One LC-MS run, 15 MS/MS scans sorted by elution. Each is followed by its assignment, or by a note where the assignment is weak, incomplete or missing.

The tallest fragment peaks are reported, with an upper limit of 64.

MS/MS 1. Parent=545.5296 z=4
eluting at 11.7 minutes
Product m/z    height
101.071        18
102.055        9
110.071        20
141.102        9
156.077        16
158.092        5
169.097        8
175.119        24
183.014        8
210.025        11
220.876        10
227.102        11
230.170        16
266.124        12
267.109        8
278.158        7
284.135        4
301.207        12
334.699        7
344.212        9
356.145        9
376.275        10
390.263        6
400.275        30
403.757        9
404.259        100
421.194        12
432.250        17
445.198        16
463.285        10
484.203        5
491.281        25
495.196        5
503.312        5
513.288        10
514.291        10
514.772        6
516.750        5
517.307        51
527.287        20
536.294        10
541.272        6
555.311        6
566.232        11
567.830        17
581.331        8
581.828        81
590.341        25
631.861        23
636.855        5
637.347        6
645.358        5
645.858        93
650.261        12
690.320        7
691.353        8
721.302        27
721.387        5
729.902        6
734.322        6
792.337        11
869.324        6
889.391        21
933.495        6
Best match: (tmt)-GYK(tmt)PEEQPAANN(deam)HQH
Estimated confidence: 0.70
Alternative assignments: (tmt)-GYK(tmt)PEEQPAAN(deam)NHQH [0.30]
These differ only in where the modification sits.
From protein: Lon protease (lon, A0ABX6NC79)
Fragment assignments (first sequence): 101.07 -> imm(Q), 102.06 -> imm(E), 110.07 -> imm(H), 141.10 -> int. PA-CO, 156.08 -> y1, 169.10 -> int. PA, 227.10 -> int. PE, 230.17 -> intact tag, 266.12 -> y2-H2O, 267.11 -> y2-NH3, 284.14 -> y2, 356.15 -> int. PEE, 404.26 -> b3^2, 421.19 -> y3, 445.20 -> y8^2, 484.20 -> int. PEEQ, 495.20 -> int. NN(deam)HQ, 517.31 -> b5^2, 541.27 -> prec-NH3^4, 581.83 -> b6^2, 636.86 -> b7-H2O^2, 637.35 -> b7-NH3^2, 645.86 -> b7^2, 650.26 -> y5, 721.30 -> y6, 721.39 -> b9-NH3^2, 729.90 -> b9^2, 792.34 -> y7, 889.39 -> y8

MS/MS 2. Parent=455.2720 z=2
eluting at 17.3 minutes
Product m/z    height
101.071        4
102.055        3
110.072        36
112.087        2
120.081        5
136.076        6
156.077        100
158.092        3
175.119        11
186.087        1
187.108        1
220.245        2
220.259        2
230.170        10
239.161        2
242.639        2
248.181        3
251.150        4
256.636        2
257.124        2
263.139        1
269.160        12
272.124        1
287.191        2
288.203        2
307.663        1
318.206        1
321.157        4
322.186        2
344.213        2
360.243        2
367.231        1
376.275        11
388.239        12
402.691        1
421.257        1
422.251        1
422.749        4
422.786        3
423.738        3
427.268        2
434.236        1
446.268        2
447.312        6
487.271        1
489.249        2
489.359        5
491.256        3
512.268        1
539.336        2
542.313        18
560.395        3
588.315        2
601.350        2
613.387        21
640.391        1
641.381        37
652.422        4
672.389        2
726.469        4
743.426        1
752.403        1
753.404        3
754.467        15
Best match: (tmt)-GTPGVLH
Estimated confidence: 0.90
Modifications: a TMT 6/10/11-plex tag on the N-terminus; Explained intensity: 67%; Bond coverage: 5 of 6; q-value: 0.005; From protein: Tryptophan synthase beta chain (trpB, A0ABX6NHZ3)
Fragment assignments: 110.07 -> imm(H), 156.08 -> y1, 230.17 -> intact tag, 251.15 -> y2-H2O, 269.16 -> y2, 287.19 -> b1, 360.24 -> a2, 367.23 -> int. PGVL, 388.24 -> b2, 446.27 -> prec-H2O^2, 542.31 -> b4, 613.39 -> a5, 641.38 -> b5, 726.47 -> a6, 754.47 -> b6

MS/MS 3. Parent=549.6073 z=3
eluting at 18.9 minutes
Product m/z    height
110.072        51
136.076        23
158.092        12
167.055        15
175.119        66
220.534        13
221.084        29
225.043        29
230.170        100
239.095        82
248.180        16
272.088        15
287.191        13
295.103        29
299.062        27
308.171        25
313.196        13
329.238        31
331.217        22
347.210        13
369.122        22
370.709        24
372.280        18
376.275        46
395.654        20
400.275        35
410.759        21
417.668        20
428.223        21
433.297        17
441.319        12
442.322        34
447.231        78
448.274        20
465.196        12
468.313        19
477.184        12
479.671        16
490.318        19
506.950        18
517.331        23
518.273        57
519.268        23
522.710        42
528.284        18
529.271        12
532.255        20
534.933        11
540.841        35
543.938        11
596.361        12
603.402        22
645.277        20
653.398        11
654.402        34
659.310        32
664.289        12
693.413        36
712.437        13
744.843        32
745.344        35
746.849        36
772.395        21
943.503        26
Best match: (tmt)-TAC(cam)TEDDLNK(tmt) + a sodium ion in place of a proton (+21.982 Da) (site open)
Estimated confidence: 0.40
Fragment assignments: 230.17 -> intact tag, 331.22 -> b1, 370.71 -> y4^2, 376.28 -> y1, 428.22 -> y5^2, 490.32 -> y2, 603.40 -> y3

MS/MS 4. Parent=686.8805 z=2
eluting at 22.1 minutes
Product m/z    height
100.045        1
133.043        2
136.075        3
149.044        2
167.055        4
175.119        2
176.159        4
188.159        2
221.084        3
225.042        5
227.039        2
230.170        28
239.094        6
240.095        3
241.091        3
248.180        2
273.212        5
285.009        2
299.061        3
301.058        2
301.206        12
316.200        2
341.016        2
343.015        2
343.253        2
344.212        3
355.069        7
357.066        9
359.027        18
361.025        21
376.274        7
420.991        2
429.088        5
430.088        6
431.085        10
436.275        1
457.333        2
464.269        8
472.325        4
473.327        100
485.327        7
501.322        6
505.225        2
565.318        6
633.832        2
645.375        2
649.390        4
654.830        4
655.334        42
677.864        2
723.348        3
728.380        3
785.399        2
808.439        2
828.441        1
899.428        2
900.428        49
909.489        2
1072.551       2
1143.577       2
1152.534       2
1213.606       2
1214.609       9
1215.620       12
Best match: (tmt)-AYTYGDPK(tmt)
Estimated confidence: 0.99
Modifications: a TMT 6/10/11-plex tag on the N-terminus and a TMT 6/10/11-plex tag on K8; Explained intensity: 49%; Bond coverage: 7 of 7; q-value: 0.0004
Fragment assignments: 136.08 -> imm(Y), 230.17 -> intact tag, 273.21 -> a1, 301.21 -> b1, 376.27 -> y1, 436.28 -> a2, 464.27 -> b2, 473.33 -> y2, 565.32 -> b3, 645.38 -> y4, 728.38 -> b4, 785.40 -> b5, 808.44 -> y5, 900.43 -> b6, 909.49 -> y6, 1072.55 -> y7

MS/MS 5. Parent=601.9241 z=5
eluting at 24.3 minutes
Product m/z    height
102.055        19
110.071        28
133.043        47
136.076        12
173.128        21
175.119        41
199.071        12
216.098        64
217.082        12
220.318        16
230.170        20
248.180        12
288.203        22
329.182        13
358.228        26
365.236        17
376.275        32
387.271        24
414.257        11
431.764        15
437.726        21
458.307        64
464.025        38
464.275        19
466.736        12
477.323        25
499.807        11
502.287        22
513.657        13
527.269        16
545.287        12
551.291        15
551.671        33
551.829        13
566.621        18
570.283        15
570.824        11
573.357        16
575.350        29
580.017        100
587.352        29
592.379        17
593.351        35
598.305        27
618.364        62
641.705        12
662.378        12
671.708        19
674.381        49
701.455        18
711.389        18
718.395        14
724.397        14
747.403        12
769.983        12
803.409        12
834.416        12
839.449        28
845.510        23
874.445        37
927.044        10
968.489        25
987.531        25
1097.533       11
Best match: (tmt)-K(tmt)RPSVVYLHNAEC(cam)TGC(cam)SEAVLR as its M+1 isotope
Estimated confidence: 0.99
Modifications: a TMT 6/10/11-plex tag on the N-terminus, a TMT 6/10/11-plex tag on K1, carbamidomethylation on C13 and carbamidomethylation on C16; Explained intensity: 39%; Bond coverage: 13 of 21; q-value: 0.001; From protein: cytochrome-c3 hydrogenase (DQK91_07030, A0A6P1ZIM3)
Fragment assignments: 102.06 -> imm(E), 110.07 -> imm(H), 133.04 -> imm(C(cam)), 136.08 -> imm(Y), 175.12 -> y1, 230.17 -> intact tag, 288.20 -> y2, 329.18 -> y6-NH3^2, 387.27 -> y3, 458.31 -> y4, 513.66 -> b9^3, 551.67 -> b10^3, 575.35 -> b11^3, 587.35 -> y5, 618.36 -> b12^3, 671.71 -> b13^3, 674.38 -> y6, 701.46 -> b8^2, 724.40 -> b15^3, 769.98 -> b9^2, 834.42 -> y7, 927.04 -> b12^2

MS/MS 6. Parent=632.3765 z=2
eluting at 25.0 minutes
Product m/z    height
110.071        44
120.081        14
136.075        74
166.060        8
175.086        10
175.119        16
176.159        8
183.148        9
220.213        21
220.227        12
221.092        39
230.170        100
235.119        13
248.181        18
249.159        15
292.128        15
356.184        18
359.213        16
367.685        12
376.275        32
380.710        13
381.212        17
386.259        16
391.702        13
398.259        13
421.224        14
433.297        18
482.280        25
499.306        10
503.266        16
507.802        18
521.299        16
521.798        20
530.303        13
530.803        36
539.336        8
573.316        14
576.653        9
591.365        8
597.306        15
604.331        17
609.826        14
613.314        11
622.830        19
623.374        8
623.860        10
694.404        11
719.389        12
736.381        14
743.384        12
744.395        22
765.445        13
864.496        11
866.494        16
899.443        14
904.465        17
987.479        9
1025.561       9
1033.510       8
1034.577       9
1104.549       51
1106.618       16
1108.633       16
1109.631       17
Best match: (tmt)-PATAFNGK(tmt)
Estimated confidence: 0.75
Fragment assignments: 120.08 -> imm(F), 230.17 -> intact tag, 376.28 -> y1, 398.26 -> b2, 433.30 -> y2, 499.31 -> b3, 623.37 -> prec-H2O^2, 623.86 -> prec-NH3^2, 694.40 -> y4, 765.45 -> y5, 866.49 -> y6

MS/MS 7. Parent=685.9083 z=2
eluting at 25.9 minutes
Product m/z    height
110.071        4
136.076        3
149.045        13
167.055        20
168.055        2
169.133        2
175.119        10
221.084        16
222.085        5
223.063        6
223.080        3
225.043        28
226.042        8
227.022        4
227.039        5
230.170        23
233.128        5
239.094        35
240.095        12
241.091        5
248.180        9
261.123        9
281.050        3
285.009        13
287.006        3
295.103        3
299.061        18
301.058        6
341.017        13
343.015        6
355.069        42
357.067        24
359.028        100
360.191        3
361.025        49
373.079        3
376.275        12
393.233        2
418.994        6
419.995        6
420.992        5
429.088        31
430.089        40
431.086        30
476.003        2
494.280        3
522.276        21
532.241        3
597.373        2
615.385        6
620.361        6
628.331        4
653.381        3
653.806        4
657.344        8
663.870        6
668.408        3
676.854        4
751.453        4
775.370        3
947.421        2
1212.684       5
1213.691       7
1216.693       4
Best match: none found

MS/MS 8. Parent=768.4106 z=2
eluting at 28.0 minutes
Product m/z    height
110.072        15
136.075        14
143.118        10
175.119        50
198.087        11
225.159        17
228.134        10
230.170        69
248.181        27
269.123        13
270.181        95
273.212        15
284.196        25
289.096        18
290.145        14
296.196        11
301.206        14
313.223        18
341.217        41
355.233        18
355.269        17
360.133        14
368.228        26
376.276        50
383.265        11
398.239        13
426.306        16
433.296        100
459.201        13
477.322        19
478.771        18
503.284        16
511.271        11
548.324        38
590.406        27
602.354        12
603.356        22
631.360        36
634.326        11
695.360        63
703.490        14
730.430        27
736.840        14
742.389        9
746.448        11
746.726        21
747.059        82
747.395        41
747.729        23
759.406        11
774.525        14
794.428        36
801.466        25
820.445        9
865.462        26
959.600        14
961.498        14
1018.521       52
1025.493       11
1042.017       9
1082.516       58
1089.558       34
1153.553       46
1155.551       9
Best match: VGIIAGC(cam)AVM(ox)DGK(tmt)
Estimated confidence: 0.99
Modifications: carbamidomethylation on C7, oxidation on M10 and a TMT 6/10/11-plex tag on K13; Explained intensity: 55%; Bond coverage: 10 of 12; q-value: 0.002; From protein: Translation initiation factor IF-2 (infB, A0A6P1ZGM7)
Fragment assignments: 230.17 -> intact tag, 270.18 -> b3, 284.20 -> int. GII, 289.10 -> int. AGC(cam), 355.23 -> int. GIIA, 355.27 -> a4, 360.13 -> int. AGC(cam)A, 376.28 -> y1, 383.27 -> b4, 433.30 -> y2, 548.32 -> y3, 631.36 -> y4-CH4SO, 695.36 -> y4, 730.43 -> y5-CH4SO, 742.39 -> b8, 759.41 -> prec-H2O^2, 794.43 -> y5, 801.47 -> y6-CH4SO, 865.46 -> y6, 961.50 -> y7-CH4SO, 1018.52 -> y8-CH4SO, 1025.49 -> y7, 1082.52 -> y8, 1089.56 -> y9-CH4SO, 1153.55 -> y9

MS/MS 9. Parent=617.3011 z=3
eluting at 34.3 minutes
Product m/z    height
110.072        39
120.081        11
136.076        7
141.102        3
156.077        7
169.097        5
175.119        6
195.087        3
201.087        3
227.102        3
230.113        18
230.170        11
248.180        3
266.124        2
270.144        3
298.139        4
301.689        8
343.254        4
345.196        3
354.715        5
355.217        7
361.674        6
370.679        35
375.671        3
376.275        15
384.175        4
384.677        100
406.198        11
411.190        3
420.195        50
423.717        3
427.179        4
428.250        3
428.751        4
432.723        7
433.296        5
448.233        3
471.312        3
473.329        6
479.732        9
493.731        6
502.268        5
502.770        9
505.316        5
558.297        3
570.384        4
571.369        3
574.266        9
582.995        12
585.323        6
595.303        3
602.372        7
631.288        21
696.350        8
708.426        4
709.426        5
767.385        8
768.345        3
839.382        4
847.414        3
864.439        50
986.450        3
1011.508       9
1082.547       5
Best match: (tmt)-DNN(deam)GHAFPATFIC(cam)R
Estimated confidence: 0.90
Alternative assignments: (tmt)-DN(deam)NGHAFPATFIC(cam)R [0.10]
These differ only in where the modification sits.
Modifications: a TMT 6/10/11-plex tag on the N-terminus, deamidation on N3 and carbamidomethylation on C13; Explained intensity: 62%; Bond coverage: 11 of 13; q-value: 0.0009
Fragment assignments (first sequence): 110.07 -> imm(H), 120.08 -> imm(F), 141.10 -> int. PA-CO, 169.10 -> int. PA, 175.12 -> y1, 195.09 -> int. GH, 230.17 -> intact tag, 266.12 -> int. GHA, 270.14 -> int. PAT, 345.20 -> b1, 375.67 -> b5-H2O^2, 384.68 -> b5^2, 411.19 -> b6-H2O^2, 420.20 -> b6^2, 423.72 -> y7-H2O^2, 432.72 -> y7^2, 448.23 -> y3, 493.73 -> b7^2, 574.27 -> b3, 595.30 -> y4, 631.29 -> b4, 696.35 -> y5, 767.39 -> y6, 768.35 -> b5, 839.38 -> b6, 847.41 -> y7-NH3, 864.44 -> y7, 986.45 -> b7, 1011.51 -> y8, 1082.55 -> y9

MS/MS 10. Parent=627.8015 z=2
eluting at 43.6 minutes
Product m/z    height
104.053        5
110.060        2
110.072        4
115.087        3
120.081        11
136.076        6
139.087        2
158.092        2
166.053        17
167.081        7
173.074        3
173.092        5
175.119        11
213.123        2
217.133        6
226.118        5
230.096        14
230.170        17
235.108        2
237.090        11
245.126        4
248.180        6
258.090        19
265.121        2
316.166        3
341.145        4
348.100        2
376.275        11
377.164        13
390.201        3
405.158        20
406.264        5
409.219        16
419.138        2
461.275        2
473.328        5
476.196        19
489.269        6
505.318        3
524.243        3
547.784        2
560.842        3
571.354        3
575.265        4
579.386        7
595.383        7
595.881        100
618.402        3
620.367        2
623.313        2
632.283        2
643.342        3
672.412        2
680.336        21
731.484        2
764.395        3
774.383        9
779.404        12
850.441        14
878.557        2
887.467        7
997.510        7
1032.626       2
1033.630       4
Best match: (tmt)-C(cam)VPGMLMAM(ox)
Estimated confidence: 0.90
Modifications: a TMT 6/10/11-plex tag on the N-terminus, carbamidomethylation on C1 and oxidation on M9; Explained intensity: 17%; Bond coverage: 7 of 8; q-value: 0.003; From protein: Dihydroxy-acid dehydratase (ilvD, A0A6P1ZKK4)
Fragment assignments: 104.05 -> imm(M), 166.05 -> y1, 173.09 -> y2-CH4SO, 230.17 -> intact tag, 237.09 -> y2, 390.20 -> b1, 461.28 -> a2, 489.27 -> b2, 643.34 -> b4, 774.38 -> b5, 887.47 -> b6

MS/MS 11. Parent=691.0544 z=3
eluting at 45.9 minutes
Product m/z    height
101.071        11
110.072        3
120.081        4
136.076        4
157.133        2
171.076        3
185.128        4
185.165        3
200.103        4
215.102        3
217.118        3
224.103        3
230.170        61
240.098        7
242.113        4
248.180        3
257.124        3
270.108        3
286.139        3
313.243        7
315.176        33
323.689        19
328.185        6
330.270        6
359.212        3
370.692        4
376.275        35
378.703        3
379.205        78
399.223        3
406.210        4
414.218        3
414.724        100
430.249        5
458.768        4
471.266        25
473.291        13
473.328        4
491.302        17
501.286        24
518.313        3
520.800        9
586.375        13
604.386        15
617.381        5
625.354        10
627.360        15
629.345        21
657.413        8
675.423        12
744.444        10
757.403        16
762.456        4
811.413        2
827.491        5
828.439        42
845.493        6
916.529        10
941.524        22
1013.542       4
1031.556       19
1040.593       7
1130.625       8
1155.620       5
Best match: (tmt)-EAAQQALVDAT(-h2o)SALDK(tmt)
Estimated confidence: 0.80
Alternative assignments: (tmt)-EAAQQALVDATS(-h2o)ALDK(tmt) [0.10]
These differ only in where the modification sits.
From protein: Small ribosomal subunit protein bS20 (rpsT, A0A6P1ZMC0)
Fragment assignments (first sequence): 101.07 -> imm(Q), 157.13 -> int. AL-CO, 171.08 -> int. T(-h2o)S, 185.13 -> int. AL, 200.10 -> int. AQ, 215.10 -> int. VD, 224.10 -> int. AT(-h2o)S-H2O, 230.17 -> intact tag, 242.11 -> int. AT(-h2o)S, 257.12 -> int. QQ, 270.11 -> int. DAT(-h2o), 286.14 -> int. VDA, 328.19 -> int. LVD, 359.21 -> b1, 376.28 -> y1, 399.22 -> int. ALVD, 430.25 -> b2, 458.77 -> y7^2, 473.29 -> a3, 491.30 -> y2, 501.29 -> b3, 586.38 -> y3-H2O, 604.39 -> y3, 629.35 -> b4, 657.41 -> y4-H2O, 675.42 -> y4, 744.44 -> y5-H2O, 757.40 -> b5, 762.46 -> y5, 811.41 -> b6-NH3, 828.44 -> b6, 845.49 -> y6, 916.53 -> y7, 941.52 -> b7, 1013.54 -> y8-H2O, 1031.56 -> y8, 1040.59 -> b8, 1130.63 -> y9, 1155.62 -> b9

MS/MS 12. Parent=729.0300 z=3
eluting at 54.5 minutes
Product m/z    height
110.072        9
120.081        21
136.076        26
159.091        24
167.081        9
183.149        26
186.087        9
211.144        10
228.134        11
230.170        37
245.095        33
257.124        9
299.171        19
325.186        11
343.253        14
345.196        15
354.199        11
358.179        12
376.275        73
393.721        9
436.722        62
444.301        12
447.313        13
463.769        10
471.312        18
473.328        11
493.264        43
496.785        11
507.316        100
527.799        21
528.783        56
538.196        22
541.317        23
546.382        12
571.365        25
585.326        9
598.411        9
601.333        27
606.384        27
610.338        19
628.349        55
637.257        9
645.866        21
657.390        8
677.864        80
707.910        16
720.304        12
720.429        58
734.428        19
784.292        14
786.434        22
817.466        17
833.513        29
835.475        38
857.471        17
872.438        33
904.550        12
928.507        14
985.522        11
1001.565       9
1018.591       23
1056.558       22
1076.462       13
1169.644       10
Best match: (tmt)-ILDYTPINEIM(ox)DEW(diox)R
Estimated confidence: 0.35
Fragment assignments: 136.08 -> imm(Y), 159.09 -> imm(W), 230.17 -> intact tag, 343.25 -> b1, 571.37 -> b3, 637.26 -> y4, 734.43 -> b4, 784.29 -> y5, 817.47 -> b5-H2O, 835.48 -> b5, 1076.46 -> y8-CH4SO

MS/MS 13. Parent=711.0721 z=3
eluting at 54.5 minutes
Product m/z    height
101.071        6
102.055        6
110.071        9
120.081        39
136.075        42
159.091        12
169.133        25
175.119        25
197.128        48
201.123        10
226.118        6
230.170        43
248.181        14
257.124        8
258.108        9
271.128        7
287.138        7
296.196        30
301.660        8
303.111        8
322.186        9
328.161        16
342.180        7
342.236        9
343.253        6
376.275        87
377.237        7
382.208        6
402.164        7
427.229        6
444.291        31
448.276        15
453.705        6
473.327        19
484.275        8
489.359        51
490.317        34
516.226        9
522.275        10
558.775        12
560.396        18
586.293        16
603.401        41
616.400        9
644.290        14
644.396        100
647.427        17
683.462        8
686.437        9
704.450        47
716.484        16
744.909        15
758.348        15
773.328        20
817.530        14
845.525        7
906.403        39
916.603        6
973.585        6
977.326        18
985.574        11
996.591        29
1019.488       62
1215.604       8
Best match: (tmt)-EYPGDDIPVVLGSALK(tmt)
Estimated confidence: 0.99
Modifications: a TMT 6/10/11-plex tag on the N-terminus and a TMT 6/10/11-plex tag on K16; Explained intensity: 39%; Bond coverage: 10 of 15; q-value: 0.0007; From protein: Elongation factor Tu (tuf, A0ABX6NCX7)
Fragment assignments: 102.06 -> imm(E), 136.08 -> imm(Y), 230.17 -> intact tag, 296.20 -> int. PVV, 376.28 -> y1, 489.36 -> y2, 522.28 -> b2, 560.40 -> y3, 647.43 -> y4, 686.44 -> y5-H2O, 704.45 -> y5, 817.53 -> y6, 906.40 -> b6, 916.60 -> y7, 1019.49 -> b7, 1215.60 -> b9

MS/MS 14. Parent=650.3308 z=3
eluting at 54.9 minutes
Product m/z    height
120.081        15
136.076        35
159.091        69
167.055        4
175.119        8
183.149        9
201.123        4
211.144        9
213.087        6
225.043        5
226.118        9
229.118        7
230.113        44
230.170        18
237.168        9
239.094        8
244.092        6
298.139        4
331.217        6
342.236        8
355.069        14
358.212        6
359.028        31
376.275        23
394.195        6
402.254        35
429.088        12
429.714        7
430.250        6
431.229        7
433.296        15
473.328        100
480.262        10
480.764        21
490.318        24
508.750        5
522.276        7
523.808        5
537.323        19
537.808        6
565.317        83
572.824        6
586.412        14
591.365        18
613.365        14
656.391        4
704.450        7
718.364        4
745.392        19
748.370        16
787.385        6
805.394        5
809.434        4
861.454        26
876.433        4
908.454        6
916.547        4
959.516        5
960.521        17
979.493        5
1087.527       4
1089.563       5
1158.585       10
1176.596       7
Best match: (tmt)-VMEESAASAPIFWAPN
Estimated confidence: 0.55
Fragment assignments: 120.08 -> imm(F), 159.09 -> imm(W), 213.09 -> y2-NH3, 230.11 -> y2, 230.17 -> intact tag, 718.36 -> b4, 787.39 -> b5-H2O, 805.39 -> b5, 876.43 -> b6, 1087.53 -> b9-H2O

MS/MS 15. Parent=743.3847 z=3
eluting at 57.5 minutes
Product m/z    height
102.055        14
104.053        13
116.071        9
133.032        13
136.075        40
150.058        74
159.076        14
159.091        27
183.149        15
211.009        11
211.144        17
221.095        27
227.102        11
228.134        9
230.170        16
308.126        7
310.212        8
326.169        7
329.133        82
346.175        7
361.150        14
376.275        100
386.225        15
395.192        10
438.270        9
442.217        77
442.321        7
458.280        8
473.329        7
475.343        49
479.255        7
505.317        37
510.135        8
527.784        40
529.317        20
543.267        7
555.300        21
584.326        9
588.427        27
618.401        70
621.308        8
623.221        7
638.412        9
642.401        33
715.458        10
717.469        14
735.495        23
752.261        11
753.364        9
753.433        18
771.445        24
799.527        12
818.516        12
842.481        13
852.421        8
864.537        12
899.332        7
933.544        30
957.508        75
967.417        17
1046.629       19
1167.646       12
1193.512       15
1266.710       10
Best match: (tmt)-LDALEADPLVQYSYLSAM
Estimated confidence: 0.99
Modifications: a TMT 6/10/11-plex tag on the N-terminus; Explained intensity: 31%; Bond coverage: 11 of 17; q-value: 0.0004; From protein: Acyl-CoA dehydrogenase (E8L03_08910, A0ABX6NEM8)
Fragment assignments: 102.06 -> imm(E), 104.05 -> imm(M), 136.08 -> imm(Y), 150.06 -> y1, 221.10 -> y2, 230.17 -> intact tag, 308.13 -> y3, 310.21 -> int. PLV, 326.17 -> int. DPL, 438.27 -> int. PLVQ, 458.28 -> b2, 529.32 -> b3, 642.40 -> b4, 753.43 -> b5-H2O, 771.45 -> b5, 842.48 -> b6, 957.51 -> b7, 1167.65 -> b9, 1266.71 -> b10

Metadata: The specimen is from Oceanidesulfovibrio marinus. The proteins underwent trypsin digestion. The measurements used Q Exactive Plus as the mass spectrometer and HCD for fragmentation.